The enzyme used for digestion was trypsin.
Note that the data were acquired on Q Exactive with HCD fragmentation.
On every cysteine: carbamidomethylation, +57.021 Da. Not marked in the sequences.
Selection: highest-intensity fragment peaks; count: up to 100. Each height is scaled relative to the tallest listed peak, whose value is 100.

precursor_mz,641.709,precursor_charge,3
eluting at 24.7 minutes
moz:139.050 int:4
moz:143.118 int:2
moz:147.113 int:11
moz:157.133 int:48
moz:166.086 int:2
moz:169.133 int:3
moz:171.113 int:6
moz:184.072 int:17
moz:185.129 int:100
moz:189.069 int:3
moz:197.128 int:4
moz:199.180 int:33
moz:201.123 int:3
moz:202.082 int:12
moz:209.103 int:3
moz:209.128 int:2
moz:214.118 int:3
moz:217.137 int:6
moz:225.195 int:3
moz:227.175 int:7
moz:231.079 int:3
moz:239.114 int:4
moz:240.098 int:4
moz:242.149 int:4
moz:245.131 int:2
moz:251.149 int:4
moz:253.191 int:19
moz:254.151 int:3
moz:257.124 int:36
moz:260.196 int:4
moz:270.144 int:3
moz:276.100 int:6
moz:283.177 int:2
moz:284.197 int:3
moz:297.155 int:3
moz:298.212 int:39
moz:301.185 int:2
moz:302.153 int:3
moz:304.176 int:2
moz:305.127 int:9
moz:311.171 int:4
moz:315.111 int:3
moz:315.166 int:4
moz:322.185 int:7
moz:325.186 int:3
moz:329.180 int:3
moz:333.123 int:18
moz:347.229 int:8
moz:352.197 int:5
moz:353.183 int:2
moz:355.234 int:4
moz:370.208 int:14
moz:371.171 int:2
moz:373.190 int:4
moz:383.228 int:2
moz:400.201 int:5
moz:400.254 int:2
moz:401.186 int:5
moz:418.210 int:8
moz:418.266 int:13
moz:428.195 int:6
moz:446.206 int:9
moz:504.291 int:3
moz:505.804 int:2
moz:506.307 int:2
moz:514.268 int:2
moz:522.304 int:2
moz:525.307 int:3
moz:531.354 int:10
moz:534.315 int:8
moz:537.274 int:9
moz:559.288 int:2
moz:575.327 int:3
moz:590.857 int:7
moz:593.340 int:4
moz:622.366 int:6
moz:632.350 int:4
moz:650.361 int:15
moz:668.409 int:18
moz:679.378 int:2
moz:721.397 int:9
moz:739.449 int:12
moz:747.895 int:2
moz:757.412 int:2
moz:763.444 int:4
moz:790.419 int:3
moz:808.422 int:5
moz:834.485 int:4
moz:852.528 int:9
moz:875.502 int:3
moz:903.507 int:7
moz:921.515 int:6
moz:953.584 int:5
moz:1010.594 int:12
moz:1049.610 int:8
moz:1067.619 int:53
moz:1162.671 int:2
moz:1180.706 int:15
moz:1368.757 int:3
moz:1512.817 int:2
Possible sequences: {"IALIGSGMIGGTLAHLASLK": 0.99}
Modified residues: none | Elemental formula: C86H151N23O24S | Theoretical neutral mass: 1922.1023 Da | Intensity explained: 65% | Residues whose order the peaks leave open: I1-A2, G5-S6, G7-M8
Peak annotations: 143.118: IG-CO internal | 147.113: y1 | 157.133: a2 | 171.113: IG internal | 184.072: GSG-H2O internal | 185.129: b2 | 189.069: GM internal | 199.180: LI-CO internal | 201.123: y4-NH3++ | 202.082: GSG internal | 209.103: AH internal | 217.137: MI-CO internal | 227.175: LI internal | 245.131: MI internal | 251.149: HL internal | 260.196: y2 | 276.100: SGM internal | 284.197: LIG internal | 298.212: b3 | 302.153: GMI internal | 315.166: IGSG internal | 322.185: LAH internal | 329.180: IGGT internal | 333.123: GSGM internal | 347.229: y3 | 355.234: ALIG internal | 400.254: y4-H2O | 418.266: y4 | 505.804: y10++ | 506.307: y10++ isotope | 525.307: y11-H2O++ | 531.354: y5 | 534.315: y11++ | 590.857: y12++ | 668.409: y6 | 739.449: y7 | 852.528: y8 | 953.584: y9 | 1010.594: y10 | 1049.610: y11-H2O | 1067.619: y11 | 1180.706: y12 | 1368.757: y14 | 1512.817: y16